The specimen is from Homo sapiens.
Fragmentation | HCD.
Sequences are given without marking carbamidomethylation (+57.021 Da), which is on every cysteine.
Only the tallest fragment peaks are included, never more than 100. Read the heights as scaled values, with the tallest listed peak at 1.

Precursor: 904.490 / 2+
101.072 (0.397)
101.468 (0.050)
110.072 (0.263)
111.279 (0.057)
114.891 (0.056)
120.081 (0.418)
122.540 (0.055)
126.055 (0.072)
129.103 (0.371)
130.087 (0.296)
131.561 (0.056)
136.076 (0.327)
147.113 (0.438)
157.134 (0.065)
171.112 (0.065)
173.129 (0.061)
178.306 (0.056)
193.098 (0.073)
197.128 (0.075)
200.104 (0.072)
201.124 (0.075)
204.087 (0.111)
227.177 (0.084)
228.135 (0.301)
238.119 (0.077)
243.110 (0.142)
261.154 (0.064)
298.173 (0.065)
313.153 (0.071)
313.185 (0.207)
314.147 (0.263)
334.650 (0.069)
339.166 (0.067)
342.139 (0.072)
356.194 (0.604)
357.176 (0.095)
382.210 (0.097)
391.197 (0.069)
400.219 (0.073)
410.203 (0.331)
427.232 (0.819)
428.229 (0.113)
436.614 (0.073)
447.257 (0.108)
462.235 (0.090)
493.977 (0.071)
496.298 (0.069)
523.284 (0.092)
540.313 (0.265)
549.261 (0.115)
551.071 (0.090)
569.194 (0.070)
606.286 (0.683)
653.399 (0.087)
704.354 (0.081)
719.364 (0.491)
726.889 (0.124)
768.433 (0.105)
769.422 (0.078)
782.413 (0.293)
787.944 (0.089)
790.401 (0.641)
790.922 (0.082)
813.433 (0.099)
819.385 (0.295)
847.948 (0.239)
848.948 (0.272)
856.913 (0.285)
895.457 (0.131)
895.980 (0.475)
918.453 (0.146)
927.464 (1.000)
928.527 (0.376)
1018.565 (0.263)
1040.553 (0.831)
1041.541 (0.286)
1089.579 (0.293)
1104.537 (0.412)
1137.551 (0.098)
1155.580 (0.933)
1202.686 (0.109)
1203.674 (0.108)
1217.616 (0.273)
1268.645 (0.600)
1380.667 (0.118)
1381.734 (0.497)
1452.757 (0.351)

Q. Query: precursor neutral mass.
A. Computed: 1806.965 Da. Method: (m/z − 1.00728) × 2.

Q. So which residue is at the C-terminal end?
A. D (aspartate).

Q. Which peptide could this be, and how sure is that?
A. LNQALLDLHALGSARTD
Confidence: almost certain, 99%

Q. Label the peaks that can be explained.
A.
mz,ion
391.197,y3
462.235,y4
549.261,y5
606.286,y6
719.364,y7
790.401,y8
927.464,y9
1040.553,y10
1155.580,y11
1268.645,y12
1381.734,y13
1452.757,y14
726.889,y14^2+
790.922,y15^2+
847.948,y16^2+
228.135,b2
356.194,b3
427.232,b4
540.313,b5
653.399,b6
768.433,b7
1018.565,b9
1202.686,b11
1137.551,y11-H2O
782.413,y15-NH3^2+
339.166,b3-NH3
410.203,b4-NH3
523.284,b5-NH3
895.980,precursor-NH3^2+
171.112,internal-LG
200.104,internal-QA
227.177,internal-LL
243.110,internal-NQ
313.185,internal-QAL
314.147,internal-NQA
101.072,immonium Q
110.072,immonium H

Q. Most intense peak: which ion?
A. The peak at m/z 927.464 is y9: the last 9 residues (HALGSARTD), charge 1+.